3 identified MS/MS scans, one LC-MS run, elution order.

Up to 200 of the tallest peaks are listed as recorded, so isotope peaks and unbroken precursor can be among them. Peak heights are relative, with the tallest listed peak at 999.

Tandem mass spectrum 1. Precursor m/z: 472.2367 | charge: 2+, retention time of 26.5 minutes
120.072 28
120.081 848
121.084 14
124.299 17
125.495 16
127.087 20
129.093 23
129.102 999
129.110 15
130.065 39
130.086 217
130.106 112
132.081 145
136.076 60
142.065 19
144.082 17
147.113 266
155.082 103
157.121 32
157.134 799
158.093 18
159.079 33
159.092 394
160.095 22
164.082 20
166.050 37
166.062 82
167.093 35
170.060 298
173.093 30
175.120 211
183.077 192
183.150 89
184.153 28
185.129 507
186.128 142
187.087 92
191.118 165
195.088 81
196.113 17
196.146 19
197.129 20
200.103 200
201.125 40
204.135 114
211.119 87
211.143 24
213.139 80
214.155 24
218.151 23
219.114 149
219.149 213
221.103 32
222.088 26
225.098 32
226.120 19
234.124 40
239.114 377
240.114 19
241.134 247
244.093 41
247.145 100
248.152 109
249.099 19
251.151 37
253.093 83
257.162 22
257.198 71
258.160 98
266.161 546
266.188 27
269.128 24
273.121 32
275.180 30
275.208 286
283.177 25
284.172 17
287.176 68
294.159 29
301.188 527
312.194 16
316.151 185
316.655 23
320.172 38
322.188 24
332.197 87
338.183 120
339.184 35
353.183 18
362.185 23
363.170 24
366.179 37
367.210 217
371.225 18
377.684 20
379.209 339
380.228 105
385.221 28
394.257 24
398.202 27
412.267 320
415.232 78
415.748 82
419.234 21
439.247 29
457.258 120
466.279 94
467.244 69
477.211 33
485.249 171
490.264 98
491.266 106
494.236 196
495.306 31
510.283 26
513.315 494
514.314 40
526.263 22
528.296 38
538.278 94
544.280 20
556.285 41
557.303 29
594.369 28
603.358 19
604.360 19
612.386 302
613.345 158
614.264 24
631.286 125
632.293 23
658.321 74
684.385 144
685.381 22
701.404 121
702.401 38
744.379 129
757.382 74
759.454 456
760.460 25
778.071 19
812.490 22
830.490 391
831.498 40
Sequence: WVNENPGK
Certainty: 90%
Chemical formula: C42H62N12O13 | Order not fixed by the main ion series: none
What each peak is: 129.102 [y1-H2O+] | 130.086 [y1-NH3+] | 147.113 [y1+] | 159.092 [W immonium] | 160.095 [W immonium isotope] | 204.135 [y2+] | 258.160 [a2+] | 283.177 [y3-H2O+] | 301.188 [y3+] | 398.202 [y4-NH3+] | 415.232 [y4+] | 526.263 [y5-H2O+] | 544.280 [y5+] | 658.321 [y6+] | 757.382 [y7+]

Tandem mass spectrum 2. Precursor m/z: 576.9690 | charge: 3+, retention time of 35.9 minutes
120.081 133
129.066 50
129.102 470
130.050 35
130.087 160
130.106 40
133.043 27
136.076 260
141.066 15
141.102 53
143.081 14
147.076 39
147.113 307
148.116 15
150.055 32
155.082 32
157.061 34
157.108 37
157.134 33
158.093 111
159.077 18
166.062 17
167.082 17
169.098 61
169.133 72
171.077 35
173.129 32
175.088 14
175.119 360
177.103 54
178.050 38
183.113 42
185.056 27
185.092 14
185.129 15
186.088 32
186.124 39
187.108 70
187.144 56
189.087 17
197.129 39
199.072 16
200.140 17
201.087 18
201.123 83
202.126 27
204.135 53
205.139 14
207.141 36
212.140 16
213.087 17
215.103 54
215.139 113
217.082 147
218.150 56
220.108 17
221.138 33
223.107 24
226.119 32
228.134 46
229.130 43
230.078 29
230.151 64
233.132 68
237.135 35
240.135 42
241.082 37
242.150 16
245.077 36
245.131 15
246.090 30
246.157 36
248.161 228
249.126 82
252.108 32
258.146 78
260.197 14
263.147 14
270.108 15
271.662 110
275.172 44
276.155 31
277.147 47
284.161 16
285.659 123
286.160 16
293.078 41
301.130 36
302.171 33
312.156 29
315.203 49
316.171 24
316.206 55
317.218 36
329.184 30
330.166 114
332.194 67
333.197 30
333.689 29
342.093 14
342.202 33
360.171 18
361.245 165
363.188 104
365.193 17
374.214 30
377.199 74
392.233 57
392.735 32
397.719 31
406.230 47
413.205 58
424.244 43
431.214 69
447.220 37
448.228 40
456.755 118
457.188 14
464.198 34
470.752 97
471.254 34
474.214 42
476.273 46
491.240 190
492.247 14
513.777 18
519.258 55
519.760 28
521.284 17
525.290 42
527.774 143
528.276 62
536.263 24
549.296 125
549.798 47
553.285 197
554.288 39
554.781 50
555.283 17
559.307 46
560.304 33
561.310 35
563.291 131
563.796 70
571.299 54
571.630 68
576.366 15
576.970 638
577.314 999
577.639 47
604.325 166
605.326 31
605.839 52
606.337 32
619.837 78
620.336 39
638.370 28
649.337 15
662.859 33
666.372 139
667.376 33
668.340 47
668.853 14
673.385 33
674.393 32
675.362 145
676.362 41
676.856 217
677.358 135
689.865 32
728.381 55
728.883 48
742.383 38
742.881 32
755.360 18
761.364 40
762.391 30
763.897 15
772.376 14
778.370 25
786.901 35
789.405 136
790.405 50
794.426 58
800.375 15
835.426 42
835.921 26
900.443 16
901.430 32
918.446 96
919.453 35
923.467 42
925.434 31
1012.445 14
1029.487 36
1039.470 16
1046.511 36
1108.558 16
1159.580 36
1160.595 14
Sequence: RRQELQENAINMAR
Certainty: 99%
Chemical formula: C69H121N27O23S | Order not fixed by the main ion series: none
What each peak is: 157.108 [b2++] | 158.093 [y1-NH3+] | 175.119 [y1+] | 221.138 [b3++] | 229.130 [y2-NH3+] | 246.157 [y2+] | 277.147 [b4-NH3++] | 285.659 [b4++] | 286.160 [b4++ isotope] | 333.689 [b5-NH3++] | 342.202 [b5++] | 360.171 [y3-NH3+] | 377.199 [y3+] | 397.719 [b6-NH3++] | 406.230 [b6++] | 424.244 [b3-NH3+] | 470.752 [b7++] | 471.254 [b7++ isotope] | 474.214 [y4-NH3+] | 491.240 [y4+] | 492.247 [y4+ isotope] | 519.258 [b8-NH3++] | 519.760 [b8-NH3++ isotope] | 527.774 [b8++] | 528.276 [b8++ isotope] | 553.285 [b4-NH3+] | 554.288 [b4-NH3+ isotope] | 554.781 [b9-NH3++] | 555.283 [b9-NH3++ isotope] | 563.291 [b9++] | 563.796 [b9++ isotope] | 571.299 [p-NH3+++] | 571.630 [p-NH3+++ isotope] | 576.970 [p+++] | 604.325 [y5+] | 605.326 [y5+ isotope] | 619.837 [b10++] | 620.336 [b10++ isotope] | 666.372 [b5-NH3+] | 667.376 [b5-NH3+ isotope] | 668.340 [b11-NH3++] | 675.362 [y6+] | 676.362 [y6+ isotope] | 676.856 [b11++] | 677.358 [b11++ isotope] | 742.383 [b12++] | 742.881 [b12++ isotope] | 772.376 [y7-NH3+] | 786.901 [y13++] | 789.405 [y7+] | 790.405 [y7+ isotope] | 794.426 [b6-NH3+] | 900.443 [y8-H2O+] | 901.430 [y8-NH3+] | 918.446 [y8+] | 919.453 [y8+ isotope] | 923.467 [b7-NH3+] | 1029.487 [y9-NH3+] | 1046.511 [y9+] | 1108.558 [b9-NH3+] | 1159.580 [y10+]

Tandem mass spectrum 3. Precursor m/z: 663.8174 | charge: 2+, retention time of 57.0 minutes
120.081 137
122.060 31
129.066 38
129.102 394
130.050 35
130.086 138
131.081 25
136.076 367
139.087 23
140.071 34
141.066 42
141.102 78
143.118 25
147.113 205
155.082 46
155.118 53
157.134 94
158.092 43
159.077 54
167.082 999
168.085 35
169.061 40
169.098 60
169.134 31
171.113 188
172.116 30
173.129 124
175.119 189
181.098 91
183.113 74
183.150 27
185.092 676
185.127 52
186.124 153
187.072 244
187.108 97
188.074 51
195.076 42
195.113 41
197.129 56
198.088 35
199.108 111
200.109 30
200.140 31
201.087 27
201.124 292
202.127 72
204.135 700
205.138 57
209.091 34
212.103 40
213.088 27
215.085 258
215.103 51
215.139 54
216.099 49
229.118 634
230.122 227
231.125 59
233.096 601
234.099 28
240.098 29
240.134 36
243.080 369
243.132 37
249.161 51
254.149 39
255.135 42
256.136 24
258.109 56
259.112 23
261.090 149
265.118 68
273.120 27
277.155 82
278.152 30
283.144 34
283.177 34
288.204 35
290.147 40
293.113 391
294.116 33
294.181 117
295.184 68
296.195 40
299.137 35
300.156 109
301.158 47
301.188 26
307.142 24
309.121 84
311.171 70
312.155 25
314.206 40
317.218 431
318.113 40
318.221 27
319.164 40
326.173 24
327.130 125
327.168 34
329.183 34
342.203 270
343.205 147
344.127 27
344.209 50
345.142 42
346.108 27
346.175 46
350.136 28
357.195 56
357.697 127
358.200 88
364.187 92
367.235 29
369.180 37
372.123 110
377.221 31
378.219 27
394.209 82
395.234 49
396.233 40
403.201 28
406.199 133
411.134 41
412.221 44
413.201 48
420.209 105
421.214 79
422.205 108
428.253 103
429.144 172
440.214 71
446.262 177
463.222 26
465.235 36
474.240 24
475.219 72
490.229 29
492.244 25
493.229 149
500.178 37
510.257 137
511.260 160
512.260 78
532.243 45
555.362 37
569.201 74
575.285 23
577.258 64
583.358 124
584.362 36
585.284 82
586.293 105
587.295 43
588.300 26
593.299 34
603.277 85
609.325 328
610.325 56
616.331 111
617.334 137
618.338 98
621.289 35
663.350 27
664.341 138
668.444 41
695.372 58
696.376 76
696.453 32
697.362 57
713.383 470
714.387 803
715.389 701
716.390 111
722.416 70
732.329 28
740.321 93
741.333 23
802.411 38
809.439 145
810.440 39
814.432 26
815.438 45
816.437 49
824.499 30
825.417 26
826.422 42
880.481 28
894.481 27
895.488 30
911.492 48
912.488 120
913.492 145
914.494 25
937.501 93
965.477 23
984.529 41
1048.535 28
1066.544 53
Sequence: EMEGASIYEIGK
Certainty: 99%
Chemical formula: C57H91N13O21S | Order not fixed by the main ion series: E1-M2
What each peak is: 129.102 [y1-H2O+] | 130.086 [y1-NH3+] | 136.076 [Y immonium] | 147.113 [y1+] | 186.124 [y2-H2O+] | 187.108 [y2-NH3+] | 198.088 [int(GAS-H2O)] | 204.135 [y2+] | 205.138 [y2+ isotope] | 216.099 [int(GAS)] | 233.096 [a2+] | 234.099 [a2+ isotope] | 240.098 [int(EGA-H2O)] | 243.080 [b2-H2O+] | 258.109 [int(EGA)] | 259.112 [int(EGA) isotope] | 261.090 [b2+] | 300.156 [int(EIG)] | 301.158 [int(EIG) isotope] | 317.218 [y3+] | 318.113 [int(MEG)] | 318.221 [y3+ isotope] | 329.183 [int(GASI)] | 345.142 [int(EGAS)] | 346.175 [int(SIY-H2O)] | 364.187 [int(SIY)] | 372.123 [b3-H2O+] | 406.199 [int(IYE)] | 428.253 [y4-H2O+] | 429.144 [b4-H2O+] | 446.262 [y4+] | 463.222 [int(YEIG)] | 493.229 [int(SIYE)] | 500.178 [b5-H2O+] | 609.325 [y5+] | 610.325 [y5+ isotope] | 722.416 [y6+] | 809.439 [y7+] | 810.440 [y7+ isotope] | 880.481 [y8+] | 937.501 [y9+] | 1048.535 [y10-H2O+] | 1066.544 [y10+]
Apparently also in the isolation window: IDLAPTPPVTDGK (2+, m/z 662.36): 229.118 [b2+] | 319.164 [y3+] | 342.203 [b3+] | 420.209 [y4+] | 616.331 [y6+] | 713.383 [y7+] | 814.432 [y8+]

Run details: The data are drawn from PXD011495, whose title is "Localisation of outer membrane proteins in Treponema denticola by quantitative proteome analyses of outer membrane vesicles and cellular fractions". Taxonomy: Treponema denticola ATCC 35405. Recorded for this sample: strain: ATCC 35405. Digestion enzyme: trypsin. The measurements used Q Exactive as the mass spectrometer and HCD for fragmentation.